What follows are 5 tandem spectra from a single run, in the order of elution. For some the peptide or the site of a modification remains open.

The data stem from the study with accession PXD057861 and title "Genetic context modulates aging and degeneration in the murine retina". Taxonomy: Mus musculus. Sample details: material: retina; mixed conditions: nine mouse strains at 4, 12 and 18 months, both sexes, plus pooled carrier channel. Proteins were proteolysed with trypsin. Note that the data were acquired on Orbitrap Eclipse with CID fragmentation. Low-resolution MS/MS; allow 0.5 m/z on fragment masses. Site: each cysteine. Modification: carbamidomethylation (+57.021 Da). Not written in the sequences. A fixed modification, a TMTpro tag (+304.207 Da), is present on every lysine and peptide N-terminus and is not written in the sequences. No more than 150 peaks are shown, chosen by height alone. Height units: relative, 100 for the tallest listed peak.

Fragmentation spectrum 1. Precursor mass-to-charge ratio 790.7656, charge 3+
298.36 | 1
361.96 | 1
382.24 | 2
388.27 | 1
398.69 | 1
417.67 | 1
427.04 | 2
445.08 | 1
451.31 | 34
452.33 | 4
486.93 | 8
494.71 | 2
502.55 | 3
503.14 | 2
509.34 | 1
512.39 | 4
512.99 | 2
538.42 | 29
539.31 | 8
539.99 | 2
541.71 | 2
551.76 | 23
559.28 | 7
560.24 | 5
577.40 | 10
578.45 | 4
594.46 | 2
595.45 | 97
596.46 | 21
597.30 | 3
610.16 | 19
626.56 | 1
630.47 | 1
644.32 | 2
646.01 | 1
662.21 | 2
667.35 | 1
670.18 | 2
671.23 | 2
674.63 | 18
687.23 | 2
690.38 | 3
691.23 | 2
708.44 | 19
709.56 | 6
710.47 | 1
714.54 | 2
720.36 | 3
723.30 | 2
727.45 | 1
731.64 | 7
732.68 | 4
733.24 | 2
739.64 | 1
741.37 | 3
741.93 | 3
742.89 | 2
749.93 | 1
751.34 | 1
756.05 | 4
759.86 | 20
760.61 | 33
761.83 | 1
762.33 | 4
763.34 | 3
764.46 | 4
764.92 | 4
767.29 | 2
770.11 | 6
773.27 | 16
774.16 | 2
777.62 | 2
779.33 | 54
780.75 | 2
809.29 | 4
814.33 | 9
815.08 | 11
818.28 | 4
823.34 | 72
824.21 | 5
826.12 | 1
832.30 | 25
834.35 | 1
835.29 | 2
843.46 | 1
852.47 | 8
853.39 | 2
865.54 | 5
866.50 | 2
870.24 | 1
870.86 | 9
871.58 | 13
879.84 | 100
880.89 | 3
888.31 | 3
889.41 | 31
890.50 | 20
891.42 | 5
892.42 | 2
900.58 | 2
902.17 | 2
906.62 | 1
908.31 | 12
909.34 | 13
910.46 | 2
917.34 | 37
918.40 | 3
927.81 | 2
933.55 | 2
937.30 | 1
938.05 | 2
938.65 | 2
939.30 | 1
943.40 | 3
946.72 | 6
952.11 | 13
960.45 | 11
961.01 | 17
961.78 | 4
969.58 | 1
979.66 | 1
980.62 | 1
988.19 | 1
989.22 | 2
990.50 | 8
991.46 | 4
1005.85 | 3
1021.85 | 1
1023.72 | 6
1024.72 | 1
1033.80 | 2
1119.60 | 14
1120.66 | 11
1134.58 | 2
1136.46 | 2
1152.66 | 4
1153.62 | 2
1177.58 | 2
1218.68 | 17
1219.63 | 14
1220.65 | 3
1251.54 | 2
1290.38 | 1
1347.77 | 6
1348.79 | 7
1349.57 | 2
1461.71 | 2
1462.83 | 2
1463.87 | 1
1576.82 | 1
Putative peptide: GAD[Dehydrated]FLVTEVENGGSLGSK [75%]
Peak labels: 451.31 = y1, 452.33 = y1 iso1, 538.42 = y2, 539.31 = y2 iso1, 595.45 = y3, 596.46 = y3 iso1, 610.16 = b9 2+, 674.63 = b10 2+, 708.44 = y4, 709.56 = y4 iso1, 741.37 = y12 2+, 759.86 = b12 2+, 779.33 = b13-H2O 2+, 832.30 = b14 2+, 852.47 = y6, 853.39 = y6 iso1, 871.58 = b6-H2O, 879.84 = b15-H2O 2+, 889.41 = b6, 890.50 = b6 iso1, 917.34 = b16 2+, 960.45 = b17 2+ or y16-H2O 2+, 990.50 = b7, 991.46 = b7 iso1, 1023.72 = y8, 1024.72 = y8 iso1, 1119.60 = b8, 1120.66 = b8 iso1, 1152.66 = y9, 1153.62 = y9 iso1, 1218.68 = b9, 1219.63 = b9 iso1, 1347.77 = b10

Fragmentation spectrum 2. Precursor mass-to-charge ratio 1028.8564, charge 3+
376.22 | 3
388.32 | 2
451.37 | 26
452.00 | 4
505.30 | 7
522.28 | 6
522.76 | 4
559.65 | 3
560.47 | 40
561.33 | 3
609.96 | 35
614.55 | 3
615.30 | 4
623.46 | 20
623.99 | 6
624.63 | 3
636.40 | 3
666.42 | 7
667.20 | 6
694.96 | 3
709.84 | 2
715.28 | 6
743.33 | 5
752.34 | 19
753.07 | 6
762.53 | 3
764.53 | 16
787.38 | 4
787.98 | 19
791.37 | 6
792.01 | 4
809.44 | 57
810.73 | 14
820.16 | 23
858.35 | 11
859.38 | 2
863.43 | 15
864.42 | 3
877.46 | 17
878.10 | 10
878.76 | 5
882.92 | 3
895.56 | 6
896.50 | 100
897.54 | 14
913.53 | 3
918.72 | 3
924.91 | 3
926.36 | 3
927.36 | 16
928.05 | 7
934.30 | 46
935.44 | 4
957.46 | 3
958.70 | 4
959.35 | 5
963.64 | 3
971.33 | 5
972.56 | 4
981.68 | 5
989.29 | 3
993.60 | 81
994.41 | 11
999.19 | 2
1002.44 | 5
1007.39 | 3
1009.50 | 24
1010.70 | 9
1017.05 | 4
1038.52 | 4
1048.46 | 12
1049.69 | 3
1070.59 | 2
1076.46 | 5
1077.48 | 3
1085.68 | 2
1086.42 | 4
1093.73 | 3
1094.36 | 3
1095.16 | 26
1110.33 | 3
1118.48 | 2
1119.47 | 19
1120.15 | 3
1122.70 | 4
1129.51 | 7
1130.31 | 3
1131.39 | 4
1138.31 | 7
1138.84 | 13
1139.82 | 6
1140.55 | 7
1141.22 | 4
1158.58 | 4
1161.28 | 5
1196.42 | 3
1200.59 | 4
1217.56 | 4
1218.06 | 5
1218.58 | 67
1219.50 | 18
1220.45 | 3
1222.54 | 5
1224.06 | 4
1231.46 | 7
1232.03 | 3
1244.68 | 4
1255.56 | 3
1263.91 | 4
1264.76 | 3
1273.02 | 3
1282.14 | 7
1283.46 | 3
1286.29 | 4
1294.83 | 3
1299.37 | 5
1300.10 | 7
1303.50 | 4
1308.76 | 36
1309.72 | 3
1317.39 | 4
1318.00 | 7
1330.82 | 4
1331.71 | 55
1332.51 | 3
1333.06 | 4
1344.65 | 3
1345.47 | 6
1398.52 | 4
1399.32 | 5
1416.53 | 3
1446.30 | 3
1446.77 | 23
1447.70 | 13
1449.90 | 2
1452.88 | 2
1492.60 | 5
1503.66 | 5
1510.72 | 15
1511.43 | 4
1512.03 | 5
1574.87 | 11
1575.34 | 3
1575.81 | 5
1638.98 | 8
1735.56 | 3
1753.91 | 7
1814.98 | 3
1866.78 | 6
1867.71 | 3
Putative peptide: AEGSDVANAVLDGAD[Dehydrated]CIMLSGETAK [85%]
Calculated mass: 3083.5400 Da | Taxon: Mus musculus
Peak labels: 376.22 = b1, 451.37 = y1, 522.28 = y2, 560.47 = b9 2+, 609.96 = b10 2+, 623.46 = y3, 752.34 = y4 or b13 2+, 764.53 = b5, 787.98 = b14 2+, 809.44 = y5, 820.16 = y13 2+, 863.43 = b6, 864.42 = b6 iso1, 877.46 = y14 2+, 896.50 = y6, 897.54 = y6 iso1, 934.30 = y15 2+ or b7, 1009.50 = y7, 1048.46 = b8, 1095.16 = b19 2+, 1119.47 = b9, 1138.84 = b20 2+, 1140.55 = y8, 1218.58 = b10 or y21 2+, 1308.76 = b24-H2O 2+, 1331.71 = b11, 1332.51 = b11 iso1, 1446.77 = b12, 1447.70 = b12 iso1, 1503.66 = b13, 1510.72 = y11, 1574.87 = b14, 1753.91 = y14

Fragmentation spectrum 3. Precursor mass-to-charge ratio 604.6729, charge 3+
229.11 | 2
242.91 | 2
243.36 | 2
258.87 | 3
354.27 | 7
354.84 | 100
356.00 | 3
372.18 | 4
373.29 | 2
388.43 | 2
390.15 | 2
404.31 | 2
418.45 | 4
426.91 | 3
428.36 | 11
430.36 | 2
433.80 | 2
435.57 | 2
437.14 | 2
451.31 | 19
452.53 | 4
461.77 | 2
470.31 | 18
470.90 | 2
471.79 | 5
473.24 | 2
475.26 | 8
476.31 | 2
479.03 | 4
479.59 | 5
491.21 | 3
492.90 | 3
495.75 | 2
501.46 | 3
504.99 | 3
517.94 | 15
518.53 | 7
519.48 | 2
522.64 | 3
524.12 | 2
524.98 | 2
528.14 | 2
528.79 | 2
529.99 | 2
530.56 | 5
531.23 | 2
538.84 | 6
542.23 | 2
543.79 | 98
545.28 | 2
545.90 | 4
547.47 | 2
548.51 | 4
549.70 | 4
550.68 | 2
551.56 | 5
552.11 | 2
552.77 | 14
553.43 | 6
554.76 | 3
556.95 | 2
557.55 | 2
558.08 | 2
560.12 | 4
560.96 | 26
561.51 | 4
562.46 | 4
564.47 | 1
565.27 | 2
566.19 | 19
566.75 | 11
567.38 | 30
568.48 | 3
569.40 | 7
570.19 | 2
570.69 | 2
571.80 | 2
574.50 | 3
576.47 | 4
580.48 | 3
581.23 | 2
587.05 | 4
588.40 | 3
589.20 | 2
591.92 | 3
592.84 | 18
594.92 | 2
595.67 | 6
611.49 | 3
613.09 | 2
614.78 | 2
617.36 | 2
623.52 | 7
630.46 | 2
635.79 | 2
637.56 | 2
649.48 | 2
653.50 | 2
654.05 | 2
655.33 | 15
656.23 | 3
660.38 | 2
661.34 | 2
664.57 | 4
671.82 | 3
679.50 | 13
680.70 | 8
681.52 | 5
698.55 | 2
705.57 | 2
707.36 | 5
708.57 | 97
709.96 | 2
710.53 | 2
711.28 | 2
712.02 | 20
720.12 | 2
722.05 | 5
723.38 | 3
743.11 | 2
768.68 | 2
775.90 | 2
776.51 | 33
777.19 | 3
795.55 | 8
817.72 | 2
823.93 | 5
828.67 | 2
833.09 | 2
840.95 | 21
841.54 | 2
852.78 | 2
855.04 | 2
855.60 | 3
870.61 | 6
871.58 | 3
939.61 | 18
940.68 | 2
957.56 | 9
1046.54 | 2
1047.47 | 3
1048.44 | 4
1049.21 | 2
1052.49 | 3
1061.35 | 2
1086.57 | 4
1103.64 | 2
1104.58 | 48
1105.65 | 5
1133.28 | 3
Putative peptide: LGFTFSFPCK [99%]
Calculated mass: 1810.9937 Da
Peak labels: 354.84 = y3 2+, 428.36 = y4 2+, 451.31 = y1, 470.31 = b6-H2O 2+, 471.79 = y5 2+, 475.26 = b2, 476.31 = b2 iso1, 543.79 = b7-H2O 2+, 552.77 = b7 2+, 708.57 = y3, 723.38 = b4, 939.61 = b6-H2O, 940.68 = b6-H2O iso1, 957.56 = b6, 1104.58 = b7, 1105.65 = b7 iso1

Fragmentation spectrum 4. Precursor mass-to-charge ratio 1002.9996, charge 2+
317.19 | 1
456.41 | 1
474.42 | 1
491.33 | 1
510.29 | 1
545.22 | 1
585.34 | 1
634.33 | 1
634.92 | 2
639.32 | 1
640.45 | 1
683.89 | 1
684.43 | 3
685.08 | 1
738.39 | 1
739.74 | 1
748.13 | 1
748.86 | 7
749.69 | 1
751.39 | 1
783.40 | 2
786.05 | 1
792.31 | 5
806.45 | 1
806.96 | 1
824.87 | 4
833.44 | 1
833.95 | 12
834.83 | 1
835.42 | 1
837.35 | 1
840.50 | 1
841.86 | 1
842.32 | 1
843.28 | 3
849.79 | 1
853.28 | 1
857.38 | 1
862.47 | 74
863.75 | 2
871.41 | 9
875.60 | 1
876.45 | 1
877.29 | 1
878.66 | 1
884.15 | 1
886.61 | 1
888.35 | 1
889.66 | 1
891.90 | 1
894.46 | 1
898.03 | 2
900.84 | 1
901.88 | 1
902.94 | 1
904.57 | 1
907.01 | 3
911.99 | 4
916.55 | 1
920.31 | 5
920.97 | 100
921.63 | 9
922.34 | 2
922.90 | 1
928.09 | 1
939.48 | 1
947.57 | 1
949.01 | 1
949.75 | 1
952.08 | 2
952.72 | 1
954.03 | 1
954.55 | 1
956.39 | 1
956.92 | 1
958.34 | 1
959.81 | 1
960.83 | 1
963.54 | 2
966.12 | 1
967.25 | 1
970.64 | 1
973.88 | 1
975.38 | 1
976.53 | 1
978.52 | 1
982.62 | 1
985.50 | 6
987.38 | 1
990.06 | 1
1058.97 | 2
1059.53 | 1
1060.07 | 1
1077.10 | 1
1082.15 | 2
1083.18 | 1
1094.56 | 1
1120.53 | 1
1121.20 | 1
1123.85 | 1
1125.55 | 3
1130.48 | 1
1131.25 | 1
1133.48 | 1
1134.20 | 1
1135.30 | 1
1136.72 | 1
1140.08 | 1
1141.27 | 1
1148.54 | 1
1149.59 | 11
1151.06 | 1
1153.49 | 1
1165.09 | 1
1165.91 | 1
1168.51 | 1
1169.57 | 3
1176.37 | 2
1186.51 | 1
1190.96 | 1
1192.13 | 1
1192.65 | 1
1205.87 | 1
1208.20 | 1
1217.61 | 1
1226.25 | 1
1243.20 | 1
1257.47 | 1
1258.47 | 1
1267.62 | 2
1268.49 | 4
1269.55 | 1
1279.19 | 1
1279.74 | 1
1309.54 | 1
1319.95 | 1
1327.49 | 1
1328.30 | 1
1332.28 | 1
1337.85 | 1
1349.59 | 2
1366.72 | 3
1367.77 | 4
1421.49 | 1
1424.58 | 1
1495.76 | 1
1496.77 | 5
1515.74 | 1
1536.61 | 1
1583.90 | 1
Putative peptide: WGEAGAEYVVESTGVF [90%]
Calculated mass: 2003.9801 Da
Peak labels: 1267.62 = b9, 1366.72 = b10, 1496.77 = y15-H2O

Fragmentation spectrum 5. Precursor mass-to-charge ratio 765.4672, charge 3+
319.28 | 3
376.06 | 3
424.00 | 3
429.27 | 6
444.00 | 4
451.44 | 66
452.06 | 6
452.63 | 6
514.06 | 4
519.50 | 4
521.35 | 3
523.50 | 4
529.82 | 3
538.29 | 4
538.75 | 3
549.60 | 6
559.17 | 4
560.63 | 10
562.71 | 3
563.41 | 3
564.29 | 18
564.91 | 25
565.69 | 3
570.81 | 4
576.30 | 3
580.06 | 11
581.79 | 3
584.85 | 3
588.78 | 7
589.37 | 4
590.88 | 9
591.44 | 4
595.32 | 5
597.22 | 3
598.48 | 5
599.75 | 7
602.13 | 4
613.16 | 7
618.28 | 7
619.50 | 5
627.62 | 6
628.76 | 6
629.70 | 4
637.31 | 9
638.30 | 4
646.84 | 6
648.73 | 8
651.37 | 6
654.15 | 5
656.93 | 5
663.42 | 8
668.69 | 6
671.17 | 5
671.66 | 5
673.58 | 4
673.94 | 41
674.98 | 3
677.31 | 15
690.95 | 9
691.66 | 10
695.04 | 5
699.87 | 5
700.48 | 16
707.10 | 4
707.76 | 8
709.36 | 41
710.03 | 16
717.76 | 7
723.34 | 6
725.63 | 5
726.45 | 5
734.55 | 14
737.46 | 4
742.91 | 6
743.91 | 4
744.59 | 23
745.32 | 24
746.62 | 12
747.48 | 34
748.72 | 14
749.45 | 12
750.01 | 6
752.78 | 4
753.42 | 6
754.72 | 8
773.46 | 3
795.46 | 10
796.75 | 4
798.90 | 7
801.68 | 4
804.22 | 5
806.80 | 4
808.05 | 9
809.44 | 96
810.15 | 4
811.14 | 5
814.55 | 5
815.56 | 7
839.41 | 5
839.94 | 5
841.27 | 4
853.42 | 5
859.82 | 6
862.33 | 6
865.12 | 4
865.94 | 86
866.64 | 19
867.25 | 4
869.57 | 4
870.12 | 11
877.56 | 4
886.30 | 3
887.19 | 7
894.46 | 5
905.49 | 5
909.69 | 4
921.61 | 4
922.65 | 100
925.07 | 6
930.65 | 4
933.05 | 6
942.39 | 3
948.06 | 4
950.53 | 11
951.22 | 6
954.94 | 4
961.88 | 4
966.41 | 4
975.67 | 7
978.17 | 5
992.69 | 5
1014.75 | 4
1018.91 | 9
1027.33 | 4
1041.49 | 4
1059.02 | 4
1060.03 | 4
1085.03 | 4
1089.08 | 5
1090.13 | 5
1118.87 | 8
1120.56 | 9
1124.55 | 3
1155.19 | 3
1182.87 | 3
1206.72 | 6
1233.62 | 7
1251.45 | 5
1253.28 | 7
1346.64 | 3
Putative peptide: VGDGTTSVVIIAAELLK [99%]
Calculated mass: 2293.3754 Da | Taxon: Mus musculus
Peak labels: 451.44 = y1, 564.29 = y2, 637.31 = y9 2+, 673.94 = b11 2+, 700.48 = b12-H2O 2+, 709.36 = b12 2+, 734.55 = b5, 745.32 = b13 2+, 809.44 = b14 2+, 865.94 = b15 2+, 922.65 = b7 or b16 2+, 1120.56 = b9